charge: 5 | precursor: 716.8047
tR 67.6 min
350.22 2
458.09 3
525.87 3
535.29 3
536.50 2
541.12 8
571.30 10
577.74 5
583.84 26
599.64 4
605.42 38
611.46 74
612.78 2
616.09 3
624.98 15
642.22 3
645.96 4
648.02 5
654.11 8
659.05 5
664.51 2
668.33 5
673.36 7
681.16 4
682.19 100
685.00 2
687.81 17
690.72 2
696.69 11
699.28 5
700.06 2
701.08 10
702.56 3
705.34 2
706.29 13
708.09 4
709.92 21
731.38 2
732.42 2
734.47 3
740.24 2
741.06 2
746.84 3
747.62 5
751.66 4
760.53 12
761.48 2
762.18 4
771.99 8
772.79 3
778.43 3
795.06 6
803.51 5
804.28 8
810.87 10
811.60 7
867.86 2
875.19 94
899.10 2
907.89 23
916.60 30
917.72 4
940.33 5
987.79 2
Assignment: (tmt)-TPALSPQRPLTTQQPQSGTLK(tmt)EPDSSK(tmt)
Est. probability: 99%
PTMs: a TMT 6/10/11-plex tag on the N-terminus, a TMT 6/10/11-plex tag on K21 and a TMT 6/10/11-plex tag on K27; Theoretical neutral mass: 3578.9877 Da; Precursor mass error: -0.2 ppm; Explained intensity: 38%; Bond coverage: 5 of 26; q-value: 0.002; Source protein: Synapsin-2 (Syn2, Q64332); Species: Mus musculus; Neutral mass: 3578.987 Da
Peaks accounted for:
| m/z | ion |
|---|---|
| 624.98 | y7 2+ |
| 760.53 | y10 2+ |
| 916.60 | y13 2+ |
| 611.46 | y13 3+ |
| 654.11 | y14 3+ |
| 699.28 | b5 |
| 810.87 | b13 2+ |
| 875.19 | b14 2+ |
| 778.43 | b6-H2O |
| 696.69 | b11 2+ or y15 3+ |

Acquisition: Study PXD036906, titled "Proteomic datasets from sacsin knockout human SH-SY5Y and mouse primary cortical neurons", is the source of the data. Taxon: Mus musculus. Enzyme used for proteolysis: trypsin. The fragmentation method was CID. Fragments were measured at unit resolution, so match them within 0.5 m/z.